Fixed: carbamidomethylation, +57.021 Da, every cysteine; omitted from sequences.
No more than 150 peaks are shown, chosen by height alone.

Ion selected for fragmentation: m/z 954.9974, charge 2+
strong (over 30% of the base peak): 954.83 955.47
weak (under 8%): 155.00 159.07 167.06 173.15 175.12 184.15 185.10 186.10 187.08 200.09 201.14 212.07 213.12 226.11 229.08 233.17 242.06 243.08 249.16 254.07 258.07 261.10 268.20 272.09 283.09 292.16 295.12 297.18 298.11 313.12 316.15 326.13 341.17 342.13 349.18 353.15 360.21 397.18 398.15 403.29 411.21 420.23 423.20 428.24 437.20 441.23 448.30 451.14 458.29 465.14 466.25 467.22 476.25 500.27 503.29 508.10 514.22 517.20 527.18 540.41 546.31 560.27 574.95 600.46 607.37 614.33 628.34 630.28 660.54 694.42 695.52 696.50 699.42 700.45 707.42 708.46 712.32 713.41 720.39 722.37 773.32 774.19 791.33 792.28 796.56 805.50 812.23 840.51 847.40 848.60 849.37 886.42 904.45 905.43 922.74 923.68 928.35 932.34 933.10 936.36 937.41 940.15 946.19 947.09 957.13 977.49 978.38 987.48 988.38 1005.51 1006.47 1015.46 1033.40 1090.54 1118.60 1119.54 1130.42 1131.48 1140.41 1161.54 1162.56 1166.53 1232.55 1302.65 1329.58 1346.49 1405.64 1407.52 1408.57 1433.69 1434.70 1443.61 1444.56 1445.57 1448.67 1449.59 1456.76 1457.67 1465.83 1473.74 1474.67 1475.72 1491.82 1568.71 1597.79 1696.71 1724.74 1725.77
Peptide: VLSR[+10.0083]PNAQELPSMYQR[+10.0083]
Posterior probability: 99%
Other contenders: none
Modifications: a heavy SILAC label on R4 and a heavy SILAC label on R16 | Matched intensity: 19% | Backbone bonds with an ion: 14 of 15
Assignments: 313.12: y2 | 476.25: y3 | 607.37: y4 | 694.42: y5 | 791.33: y6 | 904.45: y7 | 1033.40: y8 | 517.20: y8++ | 1161.54: y9 | 1232.55: y10 | 1346.49: y11 | 1443.61: y12 | 722.37: y12++ | 805.50: y13++ | 1696.71: y14 | 213.12: b2 | 466.25: b4 | 1005.51: b9 | 1118.60: b10 | 1302.65: b12 | 1433.69: b13 | 1724.74: b15 | 167.06: y1-H2O | 295.12: y2-H2O | 773.32: y6-H2O | 886.42: y7-H2O | 1015.46: y8-H2O | 1329.58: y11-NH3 | 448.30: b4-H2O | 546.31: b5-NH3 | 987.48: b9-H2O | 272.09: a3 | 720.39: a7 | 946.19: precursor-H2O++ | 467.22: b4 isotope | 792.28: y6 isotope | 905.43: y7 isotope | 1006.47: b9 isotope | 1119.54: b10 isotope | 1162.56: y9 isotope | 1434.70: b13 isotope | 1444.56: y12 isotope | 1725.77: b15 isotope

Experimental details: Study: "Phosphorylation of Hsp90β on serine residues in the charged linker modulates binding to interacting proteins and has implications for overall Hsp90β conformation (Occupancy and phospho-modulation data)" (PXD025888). Species of origin: Homo sapiens. Note that the instrument was Orbitrap Fusion. Fragment tolerance: 0.5 m/z.